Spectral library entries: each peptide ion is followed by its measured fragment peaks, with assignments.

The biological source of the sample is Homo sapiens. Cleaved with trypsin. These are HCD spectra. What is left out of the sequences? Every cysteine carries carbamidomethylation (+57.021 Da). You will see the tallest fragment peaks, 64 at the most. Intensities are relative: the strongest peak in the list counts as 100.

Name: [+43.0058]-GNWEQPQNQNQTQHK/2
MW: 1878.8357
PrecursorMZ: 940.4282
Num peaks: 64
110.0716 11 immonium H
129.1023 4 y1-H2O
138.0549 4
147.1133 4 y1
159.0915 63 immonium W
163.0599 9
168.0658 5
172.0716 4
204.0868 9
215.0776 16 b2
226.1181 9 QP internal
266.1606 8 y2-H2O
284.1022 4
284.1731 15 y2
301.1295 7 NW internal
316.1290 10 WE internal
341.1236 5
356.1353 5
373.1624 47 a3
384.1282 4 b3-NH3
401.1570 50 b3
413.1408 4
430.1720 5 NWE internal
444.1938 6
451.2286 4
487.1951 7
489.2813 4
513.1705 16 b4-NH3
513.2779 10 y4
530.1990 27 b4
550.2971 8
608.3244 4
611.7996 33 y10++
641.3377 3 y5
658.3959 4
658.8058 7
666.8192 12 y11-H2O++
667.3161 15 y11-NH3++
675.8324 4 y11++
731.3429 4 y12-H2O++
755.3848 17 y6
756.3737 8
775.4137 4
794.3929 10
883.4361 7 y7
910.4094 7
918.9254 15
919.4093 12
922.4183 4
923.4216 16
924.3793 4
931.9053 10 precursor-NH3++
932.3949 4
997.4845 18 y8
1074.5846 4
1076.4857 4
1108.5491 8
1156.5698 8
1157.5958 3
1187.5234 4
1204.5669 12
1205.5679 14 y10-NH3
1222.5907 100 y10
1333.6334 16 y11-NH3
P(correct): 0.99